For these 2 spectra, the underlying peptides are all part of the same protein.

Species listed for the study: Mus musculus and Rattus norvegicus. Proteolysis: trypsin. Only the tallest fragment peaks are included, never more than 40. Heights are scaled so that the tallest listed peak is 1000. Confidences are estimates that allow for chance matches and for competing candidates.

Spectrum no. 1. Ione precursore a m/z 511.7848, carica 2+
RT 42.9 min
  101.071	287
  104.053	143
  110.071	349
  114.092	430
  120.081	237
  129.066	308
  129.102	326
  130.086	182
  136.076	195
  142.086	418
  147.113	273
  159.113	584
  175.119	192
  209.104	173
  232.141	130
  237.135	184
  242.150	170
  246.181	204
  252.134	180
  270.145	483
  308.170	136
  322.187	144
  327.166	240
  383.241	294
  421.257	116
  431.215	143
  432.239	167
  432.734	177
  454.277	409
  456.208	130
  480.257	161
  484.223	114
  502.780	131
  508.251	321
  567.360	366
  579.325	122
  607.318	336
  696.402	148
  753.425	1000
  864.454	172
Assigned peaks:
147.113,y1 +K
246.181,y2 +V
383.241,y3 +H
454.277,y4 +A
567.360,y5 +I
696.402,y6 +E
753.425,y7 +G
142.086,b1 +[Formyl]-L
270.145,b2 +Q
327.166,b3 +G
456.208,b4 +E
129.102,y1-H2O
130.086,y1-NH3
864.454,y8-NH3
432.239,y8-H2O^2+
432.734,y8-NH3^2+
252.134,b2-H2O
114.092,a1
242.150,a2
502.780,p-H2O^2+
209.104,internal AH
237.135,internal HV
308.170,internal AHV
322.187,internal IAH
421.257,internal IAHV
101.071,imm. Q
110.071,imm. H
Top candidate: [Formyl]-LQGEIAHVK
Conf.: very likely

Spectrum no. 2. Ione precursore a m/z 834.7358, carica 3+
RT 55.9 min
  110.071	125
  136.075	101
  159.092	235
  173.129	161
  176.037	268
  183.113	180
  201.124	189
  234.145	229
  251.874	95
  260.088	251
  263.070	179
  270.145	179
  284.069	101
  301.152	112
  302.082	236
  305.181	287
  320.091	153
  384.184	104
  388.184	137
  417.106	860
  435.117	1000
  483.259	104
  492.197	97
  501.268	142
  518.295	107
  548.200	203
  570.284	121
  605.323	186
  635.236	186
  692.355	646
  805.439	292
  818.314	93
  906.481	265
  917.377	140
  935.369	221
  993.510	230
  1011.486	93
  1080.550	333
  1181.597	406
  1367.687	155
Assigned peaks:
234.145,y2 +SK
305.181,y3 +A
518.295,y5 +NV
605.323,y6 +S
692.355,y7 +S
805.439,y8 +I
906.481,y9 +T
993.510,y10 +S
1080.550,y11 +S
1181.597,y12 +T
1367.687,y14 +SV
176.037,b1 +[Formyl]-M[Oxidation]
263.070,b2 +S
320.091,b3 +G
435.117,b4 +D
548.200,b5 +L
635.236,b6 +S
935.369,b9 +SNV
501.268,y5-NH3
302.082,b3-H2O
417.106,b4-H2O
173.129,internal LS-CO
183.113,internal LS-H2O
201.124,internal LS
260.088,internal SGD
301.152,internal SNV
388.184,internal SSNV
Top candidate: [Formyl]-M[Oxidation]SGDLSSNVTVSVTSSTISSNVASK
Conf.: very likely

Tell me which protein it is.
Keratin, type II cytoskeletal 2 epidermal (KRT2, P35908, Homo sapiens).

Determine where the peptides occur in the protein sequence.
LQGEIAHVK (406-414), MSGDLSSNVTVSVTSSTISSNVASK (491-515).

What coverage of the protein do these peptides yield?
34 of 639 residues covered (5%).